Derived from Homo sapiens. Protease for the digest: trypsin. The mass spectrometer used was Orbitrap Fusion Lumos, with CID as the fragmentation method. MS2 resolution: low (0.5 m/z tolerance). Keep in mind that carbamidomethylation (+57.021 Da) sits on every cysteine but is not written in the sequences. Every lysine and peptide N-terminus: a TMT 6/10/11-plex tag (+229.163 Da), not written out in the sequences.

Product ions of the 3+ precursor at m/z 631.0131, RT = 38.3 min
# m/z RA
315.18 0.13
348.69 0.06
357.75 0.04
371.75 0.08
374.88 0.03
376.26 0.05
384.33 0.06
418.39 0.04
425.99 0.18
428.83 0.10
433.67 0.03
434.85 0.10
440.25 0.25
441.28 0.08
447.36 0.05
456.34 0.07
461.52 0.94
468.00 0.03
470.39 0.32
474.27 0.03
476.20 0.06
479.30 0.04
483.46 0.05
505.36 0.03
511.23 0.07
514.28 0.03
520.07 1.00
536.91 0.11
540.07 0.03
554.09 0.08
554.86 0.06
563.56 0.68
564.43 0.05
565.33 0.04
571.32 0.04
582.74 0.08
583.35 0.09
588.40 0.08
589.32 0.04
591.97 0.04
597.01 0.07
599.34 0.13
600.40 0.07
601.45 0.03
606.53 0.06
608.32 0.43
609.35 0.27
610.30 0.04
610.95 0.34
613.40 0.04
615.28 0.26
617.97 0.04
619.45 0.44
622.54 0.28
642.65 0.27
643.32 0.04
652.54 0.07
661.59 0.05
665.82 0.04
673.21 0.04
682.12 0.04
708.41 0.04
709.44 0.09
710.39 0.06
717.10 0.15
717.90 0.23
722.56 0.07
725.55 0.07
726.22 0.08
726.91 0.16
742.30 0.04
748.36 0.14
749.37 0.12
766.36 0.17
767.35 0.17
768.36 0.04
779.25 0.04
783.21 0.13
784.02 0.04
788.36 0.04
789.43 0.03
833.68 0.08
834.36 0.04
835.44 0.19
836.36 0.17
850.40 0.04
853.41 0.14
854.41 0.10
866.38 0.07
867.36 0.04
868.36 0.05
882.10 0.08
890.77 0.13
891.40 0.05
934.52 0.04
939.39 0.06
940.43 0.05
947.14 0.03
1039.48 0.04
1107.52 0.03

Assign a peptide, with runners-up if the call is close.
TPGNPATAVSGTPAPPAR (99%)

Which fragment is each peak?
b7^2 = 434.85, y4 = 440.25, y4 13C = 441.28, b8^2 = 470.39, y5 = 511.23, b9^2 = 520.07, b10^2 = 563.56, b11-18^2 = 582.74, b4 = 599.34, y6 = 608.32, b12^2 = 642.65, y7 = 709.44, y8-18 = 748.36, y8 = 766.36, y9-18 = 835.44, y9 = 853.41, y9 13C = 854.41, b7 = 868.36, b8 = 939.39

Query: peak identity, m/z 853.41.
What appears at m/z 853.41 is y9, namely the last 9 residues (SGTPAPPAR), charge 1+.

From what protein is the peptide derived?
Y-box-binding protein 2 (YBX2, Q9Y2T7), residues 65 to 82.

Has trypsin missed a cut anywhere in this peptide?
There are none.

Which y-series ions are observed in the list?
y4, y5, y6, y7, y8 and y9.